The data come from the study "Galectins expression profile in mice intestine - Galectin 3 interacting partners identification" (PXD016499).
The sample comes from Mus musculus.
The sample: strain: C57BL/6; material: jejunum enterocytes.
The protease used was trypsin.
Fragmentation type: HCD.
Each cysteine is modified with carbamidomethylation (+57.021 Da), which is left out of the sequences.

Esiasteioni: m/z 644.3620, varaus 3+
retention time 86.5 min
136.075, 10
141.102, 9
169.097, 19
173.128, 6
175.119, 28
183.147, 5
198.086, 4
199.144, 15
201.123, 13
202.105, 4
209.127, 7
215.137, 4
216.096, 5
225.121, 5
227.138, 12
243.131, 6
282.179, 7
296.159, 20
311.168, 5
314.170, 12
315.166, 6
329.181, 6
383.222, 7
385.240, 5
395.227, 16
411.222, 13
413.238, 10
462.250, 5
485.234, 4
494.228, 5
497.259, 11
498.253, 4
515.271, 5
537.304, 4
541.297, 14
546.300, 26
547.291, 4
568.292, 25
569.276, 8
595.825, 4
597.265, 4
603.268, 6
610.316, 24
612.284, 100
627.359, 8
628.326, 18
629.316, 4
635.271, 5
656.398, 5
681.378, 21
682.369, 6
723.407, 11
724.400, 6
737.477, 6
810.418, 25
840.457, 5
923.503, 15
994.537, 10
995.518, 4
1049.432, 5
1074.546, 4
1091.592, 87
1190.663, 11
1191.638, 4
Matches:
#1 [Delta:H(2)C(2)]-ISSVQSIVPALEIANAHR (prob. 90%)
Theoretical neutral mass: 1930.0636 Da | Error: +0.3 ppm | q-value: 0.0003 | From protein: 60 kDa heat shock protein, mitochondrial (Hspd1, P63038) | Position in protein: 251-268 | Organism: Mus musculus | Residues the ladder does not order: I1-S2, N15-H17
Peak annotations: [(141.10, "internal PA-CO"), (169.10, "internal PA"), (173.13, "internal SI-CO"), (175.12, "y_1"), (198.09, "internal QS-H2O"), (199.14, "a_2"), (201.12, "internal SI"), (209.13, "b_2-H2O"), (215.14, "internal LE-CO"), (216.10, "internal QS"), (225.12, "internal LE-H2O"), (227.14, "b_2"), (243.13, "internal LE"), (282.18, "internal PAL"), (296.16, "b_3-H2O"), (311.17, "internal QSI-H2O"), (314.17, "b_3"), (315.17, "internal SVQ"), (329.18, "internal QSI"), (385.24, "a_4"), (395.23, "b_4-H2O"), (411.22, "internal PALE"), (413.24, "b_4"), (462.25, "y_8++"), (497.26, "y_4"), (541.30, "b_5"), (546.30, "y_10++"), (568.29, "y_5"), (610.32, "b_6-H2O"), (628.33, "b_6"), (681.38, "y_6"), (723.41, "b_7-H2O"), (810.42, "y_7"), (923.50, "y_8"), (994.54, "y_9"), (1091.59, "y_10"), (1190.66, "y_11")]